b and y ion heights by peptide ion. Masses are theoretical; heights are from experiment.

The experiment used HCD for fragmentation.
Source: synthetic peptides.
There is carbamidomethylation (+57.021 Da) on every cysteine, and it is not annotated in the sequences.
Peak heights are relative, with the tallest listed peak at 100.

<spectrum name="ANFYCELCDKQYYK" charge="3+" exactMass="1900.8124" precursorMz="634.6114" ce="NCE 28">
<moz>147.113 186.087 310.176 333.156 365.200 422.714 473.239 496.219 502.729 559.271 601.298 623.792 703.808 729.393 785.339 844.420 858.873 898.376 915.895 1004.451 1117.535 1246.577 1406.608</moz>
<relInt>6.8 39.7 8.2 9.0 0.6 0.5 4.8 0.4 4.1 8.3 3.7 12.3 100.0 6.2 68.5 4.3 68.5 0.6 7.3 8.8 6.6 4.0 3.2</relInt>
<assignment>"y1" "b2" "y2" "b3" "y5^2" "y6^2" "y3" "b4" "y7^2" "y8^2" "y4" "y9^2" "y10^2" "y5" "y11^2" "y6" "y12^2" "b7" "y13^2" "y7" "y8" "y9" "y10"</assignment>
</spectrum>

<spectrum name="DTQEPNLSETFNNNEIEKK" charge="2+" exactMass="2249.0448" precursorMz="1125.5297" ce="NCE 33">
<moz>147.113 217.082 275.208 345.140 404.250 474.183 517.334 685.279 726.852 760.420 783.394 798.363 874.463 888.942 953.463 988.506 1135.574 1236.622 1365.664 1452.697 1565.781 1776.876</moz>
<relInt>4.5 11.1 17.5 19.2 15.5 32.9 14.6 6.0 3.6 5.0 3.6 18.5 15.5 100.0 13.6 28.6 19.4 31.9 19.6 41.7 4.4 12.2</relInt>
<assignment>"y1" "b2" "y2" "b3" "y3" "b4" "y4" "b6" "y12^2" "y6" "y13^2" "b7" "y7" "y15^2" "y16^2" "y8" "y9" "y10" "y11" "y12" "y13" "y15"</assignment>
</spectrum>

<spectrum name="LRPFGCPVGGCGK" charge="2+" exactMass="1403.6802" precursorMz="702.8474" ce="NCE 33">
<moz>147.113 204.134 270.192 364.165 366.187 421.186 464.247 478.208 492.758 514.314 521.269 568.255 571.335 577.276 629.795 646.305 674.329 731.366 828.419 834.360 891.381 927.487 984.508 1038.450 1041.530 1135.502 1201.561 1258.582</moz>
<relInt>47.4 66.2 68.6 43.9 6.8 32.3 5.6 100.0 5.4 13.2 6.6 21.2 7.0 7.9 5.0 14.5 60.0 51.3 5.3 5.6 14.8 52.6 29.8 6.0 36.3 68.7 15.9 19.7</relInt>
<assignment>"y1" "y2" "b2" "y3" "b6^2" "y4" "b8^2" "y5" "b9^2" "b4" "b10^2" "y11^2" "b5" "y6" "b12^2" "y12^2" "y7" "b6" "b7" "y8" "y9" "b8" "b9" "y10" "b10" "y11" "b11" "b12"</assignment>
</spectrum>

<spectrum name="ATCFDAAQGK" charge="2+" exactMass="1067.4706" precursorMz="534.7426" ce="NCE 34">
<moz>147.113 173.092 204.134 332.193 333.123 403.230 448.700 474.267 499.224 589.294 736.362 896.393</moz>
<relInt>11.0 49.4 31.1 26.4 15.2 28.4 41.7 39.0 3.8 95.2 100.0 77.3</relInt>
<assignment>"y1" "b2" "y2" "y3" "b3" "y4" "y8^2" "y5" "y9^2" "y6" "y7" "y8"</assignment>
</spectrum>

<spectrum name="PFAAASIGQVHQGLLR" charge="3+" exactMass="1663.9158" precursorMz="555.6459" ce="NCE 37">
<moz>175.119 245.128 316.166 362.217 387.203 458.309 504.291 545.272 560.833 586.367 604.349 639.867 675.386 710.905 723.426 822.494 950.553 1007.574 1120.659 1207.691</moz>
<relInt>49.9 96.6 48.3 21.4 26.9 34.2 45.2 16.2 25.6 43.7 29.6 27.8 31.6 31.4 94.6 37.5 19.0 100.0 18.2 21.5</relInt>
<assignment>"y1" "b2" "b3" "y6^2" "b4" "y4" "y9^2" "b6" "y10^2" "y5" "y11^2" "y12^2" "y13^2" "y14^2" "y6" "y7" "y8" "y9" "y10" "y11"</assignment>
</spectrum>

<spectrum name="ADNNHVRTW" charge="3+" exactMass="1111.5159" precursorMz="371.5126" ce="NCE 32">
<moz>187.071 205.097 306.145 349.690 406.712 454.720 462.246 463.733 521.247 561.314 698.373 812.416</moz>
<relInt>7.5 15.4 17.0 36.8 13.7 1.7 64.2 6.7 18.7 100.0 51.8 17.1</relInt>
<assignment>"b2" "y1" "y2" "y5^2" "y6^2" "b8^2" "y3" "y7^2" "y8^2" "y4" "y5" "y6"</assignment>
</spectrum>

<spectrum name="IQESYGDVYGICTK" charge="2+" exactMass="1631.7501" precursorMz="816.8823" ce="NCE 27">
<moz>147.113 242.150 248.160 371.193 408.191 458.225 521.275 578.297 588.274 621.288 631.790 678.309 696.311 741.360 760.340 793.336 840.428 892.405 955.455 1012.477 1055.468 1112.490 1175.540 1225.573 1262.572 1391.615 1519.673</moz>
<relInt>3.3 100.0 7.3 34.3 50.6 10.7 7.2 40.5 2.2 4.1 0.6 1.6 1.6 45.7 9.3 3.9 20.0 3.3 12.7 64.2 1.9 1.8 29.6 1.9 47.0 85.7 1.5</relInt>
<assignment>"y1" "b2" "y2" "b3" "y3" "b4" "y4" "y5" "y10^2" "b5" "y11^2" "b6" "y12^2" "y6" "y13^2" "b7" "y7" "b8" "y8" "y9" "b9" "b10" "y10" "b11" "y11" "y12" "y13"</assignment>
</spectrum>

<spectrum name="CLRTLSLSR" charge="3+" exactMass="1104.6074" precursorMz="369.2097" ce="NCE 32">
<moz>175.119 188.121 215.615 231.637 262.151 266.139 274.122 322.681 375.235 416.754 430.223 462.267 473.296 531.271 575.351 644.355 676.399 731.387</moz>
<relInt>32.1 0.7 6.6 0.6 51.0 5.8 2.7 0.6 38.4 23.4 22.5 100.0 34.0 29.1 9.0 6.4 7.8 5.1</relInt>
<assignment>"y1" "y3^2" "b3^2" "y4^2" "y2" "b4^2" "b2" "b5^2" "y3" "y7^2" "b3" "y4" "y8^2" "b4" "y5" "b5" "y6" "b6"</assignment>
</spectrum>

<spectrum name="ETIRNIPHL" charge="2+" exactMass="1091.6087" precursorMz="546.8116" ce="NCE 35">
<moz>132.102 231.098 269.161 307.666 364.208 366.214 375.224 412.735 431.767 479.298 481.264 482.290 500.283 593.341 614.326 727.410 749.442 824.462 862.526 961.521 963.573</moz>
<relInt>1.2 2.9 24.0 2.9 16.4 33.3 0.6 10.8 1.2 0.9 25.1 7.0 5.1 0.9 42.5 100.0 3.0 6.6 2.8 3.2 1.3</relInt>
<assignment>"y1" "b2" "y2" "b5^2" "b6^2" "y3" "y6^2" "b7^2" "y7^2" "y4" "b8^2" "y8^2" "b4" "y5" "b5" "b6" "y6" "b7" "y7" "b8" "y8"</assignment>
</spectrum>